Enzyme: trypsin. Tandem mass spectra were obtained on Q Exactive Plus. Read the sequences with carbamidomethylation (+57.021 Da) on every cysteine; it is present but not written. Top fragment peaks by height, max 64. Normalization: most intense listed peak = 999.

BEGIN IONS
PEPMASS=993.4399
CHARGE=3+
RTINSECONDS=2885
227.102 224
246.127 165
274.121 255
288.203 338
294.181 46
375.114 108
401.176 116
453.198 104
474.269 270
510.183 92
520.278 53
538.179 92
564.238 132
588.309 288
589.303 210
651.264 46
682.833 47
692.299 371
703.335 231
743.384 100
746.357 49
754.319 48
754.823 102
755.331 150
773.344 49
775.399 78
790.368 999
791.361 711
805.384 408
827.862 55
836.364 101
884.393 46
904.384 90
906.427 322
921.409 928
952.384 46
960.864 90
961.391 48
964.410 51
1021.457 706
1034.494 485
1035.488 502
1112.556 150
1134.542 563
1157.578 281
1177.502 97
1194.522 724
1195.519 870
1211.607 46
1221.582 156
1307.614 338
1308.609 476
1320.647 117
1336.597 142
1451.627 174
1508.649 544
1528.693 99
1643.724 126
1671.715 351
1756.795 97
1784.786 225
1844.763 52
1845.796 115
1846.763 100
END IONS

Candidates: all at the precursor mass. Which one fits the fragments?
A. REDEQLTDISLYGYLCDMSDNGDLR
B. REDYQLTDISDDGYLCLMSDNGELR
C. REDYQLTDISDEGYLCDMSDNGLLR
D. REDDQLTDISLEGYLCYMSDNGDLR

B, that is, REDYQLTDISDDGYLCLMSDNGELR. The counts of b and y ions that match are 2 for A, 25 for B, 11 for C and 2 for D.

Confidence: 99%
Fragment annotation: 790.368 y7, 921.409 y8, 1195.519 y10 isotope, 1194.522 y10, 1021.457 b8, 1134.542 b9, 1508.649 b13, 1034.494 y9, 1308.609 a11, 805.384 b6, 692.299 b5, 1671.715 b14, 288.203 y2, 1307.614 y11, 906.427 b7, 588.309 y5, 474.269 y4, 274.121 LC internal, 703.335 y6, 1784.786 b15, 1451.627 b12, 246.127 LC-CO internal, 1221.582 b10, 755.331 b13 2+ isotope, 1336.597 b11, 564.238 b4, 1643.724 a14, 401.176 b3, 375.114 SDDG internal, 754.823 b13 2+, 836.364 b14 2+, 1177.502 y10-NH3, 1756.795 a15, 904.384 y8-NH3, 1844.763 y16, 964.410 b16-NH3 2+, 773.344 y7-NH3, 884.393 b15-NH3 2+